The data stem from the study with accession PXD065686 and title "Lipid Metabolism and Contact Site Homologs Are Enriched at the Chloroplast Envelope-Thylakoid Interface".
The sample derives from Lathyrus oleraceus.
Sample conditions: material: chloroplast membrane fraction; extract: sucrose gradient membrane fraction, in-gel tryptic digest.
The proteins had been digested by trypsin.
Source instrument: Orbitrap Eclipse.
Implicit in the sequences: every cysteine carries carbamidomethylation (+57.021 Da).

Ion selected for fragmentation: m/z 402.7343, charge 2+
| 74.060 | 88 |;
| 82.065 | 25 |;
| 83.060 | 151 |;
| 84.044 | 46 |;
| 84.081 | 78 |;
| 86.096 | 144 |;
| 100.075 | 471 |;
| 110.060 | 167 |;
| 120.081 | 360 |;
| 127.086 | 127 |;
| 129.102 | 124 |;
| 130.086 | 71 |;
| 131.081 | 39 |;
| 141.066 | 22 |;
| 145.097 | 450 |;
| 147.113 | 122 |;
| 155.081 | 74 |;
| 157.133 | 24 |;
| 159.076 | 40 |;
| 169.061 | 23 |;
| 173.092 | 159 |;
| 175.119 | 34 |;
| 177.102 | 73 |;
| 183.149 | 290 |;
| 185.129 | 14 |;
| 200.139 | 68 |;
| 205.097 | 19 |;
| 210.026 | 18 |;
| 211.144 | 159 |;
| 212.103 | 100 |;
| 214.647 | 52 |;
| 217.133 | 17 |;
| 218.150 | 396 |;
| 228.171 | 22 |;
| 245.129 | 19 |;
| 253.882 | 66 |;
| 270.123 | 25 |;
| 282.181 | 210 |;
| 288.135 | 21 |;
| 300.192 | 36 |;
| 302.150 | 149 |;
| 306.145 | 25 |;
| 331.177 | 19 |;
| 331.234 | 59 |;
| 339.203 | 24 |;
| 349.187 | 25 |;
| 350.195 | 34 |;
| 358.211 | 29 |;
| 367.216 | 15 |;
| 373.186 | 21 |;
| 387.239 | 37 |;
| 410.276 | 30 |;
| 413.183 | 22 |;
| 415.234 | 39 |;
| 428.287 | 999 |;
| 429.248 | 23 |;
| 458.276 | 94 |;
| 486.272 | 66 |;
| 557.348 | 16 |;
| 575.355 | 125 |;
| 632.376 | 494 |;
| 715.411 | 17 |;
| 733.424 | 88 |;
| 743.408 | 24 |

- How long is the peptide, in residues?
  The peptide is 8 residues long.

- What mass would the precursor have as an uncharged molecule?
  803.454 Da, calculated as (m/z − 1.00728) × 2.

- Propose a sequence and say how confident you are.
  ATGFPIAK
Confidence: high, 99%
Alternative assignments: n/a

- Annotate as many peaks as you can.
  y1	147.113
y2	218.150
y3	331.234
y4	428.287
y4 2+	214.647
y5	575.355
y6	632.376
y7	733.424
y7 2+	367.216
b2	173.092
y1-H2O	129.102
y1-NH3	130.086
y2-H2O	200.139
y4-H2O	410.276
y7-H2O	715.411
y7-H2O 2+	358.211
b2-H2O	155.081
b3-H2O	212.103
a2	145.097
internal TG-CO	131.081
internal TG-H2O	141.066
internal IA-CO	157.133
internal TG	159.076
internal GF-CO	177.102
internal PI-CO	183.149
internal IA	185.129
internal GF	205.097
internal PI	211.144
internal FP-CO	217.133
internal FP	245.129
internal PIA	282.181
internal TGF-H2O	288.135
internal GFP	302.150
internal TGF	306.145
internal GFPI	415.234
internal FPIA	429.248
imm T	74.060
imm K-NH3	84.081
imm L/I	86.096
imm F	120.081

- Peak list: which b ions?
  b2.

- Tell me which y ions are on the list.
  y1, y2, y3, y4, y5, y6 and y7.